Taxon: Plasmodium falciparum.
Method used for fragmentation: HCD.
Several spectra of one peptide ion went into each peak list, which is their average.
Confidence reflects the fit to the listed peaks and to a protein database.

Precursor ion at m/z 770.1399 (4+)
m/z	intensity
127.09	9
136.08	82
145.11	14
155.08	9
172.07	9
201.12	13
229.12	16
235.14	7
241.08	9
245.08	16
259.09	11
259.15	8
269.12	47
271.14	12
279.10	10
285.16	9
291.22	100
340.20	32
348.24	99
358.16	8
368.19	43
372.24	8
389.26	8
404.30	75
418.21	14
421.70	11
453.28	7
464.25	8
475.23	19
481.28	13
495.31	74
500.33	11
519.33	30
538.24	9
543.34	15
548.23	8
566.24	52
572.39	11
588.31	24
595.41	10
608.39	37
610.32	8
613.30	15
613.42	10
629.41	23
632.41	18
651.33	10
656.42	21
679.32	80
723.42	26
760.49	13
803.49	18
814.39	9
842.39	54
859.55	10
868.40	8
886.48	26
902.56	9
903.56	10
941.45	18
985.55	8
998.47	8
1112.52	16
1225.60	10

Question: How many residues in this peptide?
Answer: 25 residues in total.

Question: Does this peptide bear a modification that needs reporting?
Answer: Reportable modification: yes; an iTRAQ 4-plex tag on the N-terminus, carbamidomethylation on C4 and an iTRAQ 4-plex tag on K25.

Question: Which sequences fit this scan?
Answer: (+144.10)-SSSC(+57.02)IYVGNLPGNVIEEEVYDLFGK(+144.10) [99%]

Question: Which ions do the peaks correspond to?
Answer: [(291.22, "y1"), (348.24, "y2"), (136.08, "imm. Y"), (679.32, "b5"), (495.31, "y3"), (842.39, "b6"), (566.24, "b4"), (269.12, "int(PGN)"), (368.19, "int(PGNV)"), (608.39, "y4"), (723.42, "y5"), (886.48, "y6"), (941.45, "b7"), (229.12, "int(EV)"), (1112.52, "b9"), (145.11, "cleaved tag"), (201.12, "int(EV-CO)"), (481.28, "int(PGNVI)"), (271.14, "int(VGN)"), (259.09, "int(EE)"), (651.33, "a5"), (1225.60, "b10"), (279.10, "int(YD)"), (172.07, "int(GN)"), (814.39, "a6"), (241.08, "int(EE-H2O)"), (538.24, "a4"), (155.08, "int(PG)"), (285.16, "int(GNL)"), (127.09, "int(PG-CO)"), (548.23, "b4-H2O"), (998.47, "b8"), (358.16, "int(EEV)"), (610.32, "int(PGNVIE)"), (985.55, "y7")]

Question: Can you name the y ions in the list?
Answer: y1, y2, y3, y4, y5, y6 and y7.

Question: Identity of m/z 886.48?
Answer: m/z 886.48 represents y6, namely the last 6 residues (YDLFGK), charge 1+.

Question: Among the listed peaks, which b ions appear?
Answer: b4, b5, b6, b7, b8, b9 and b10.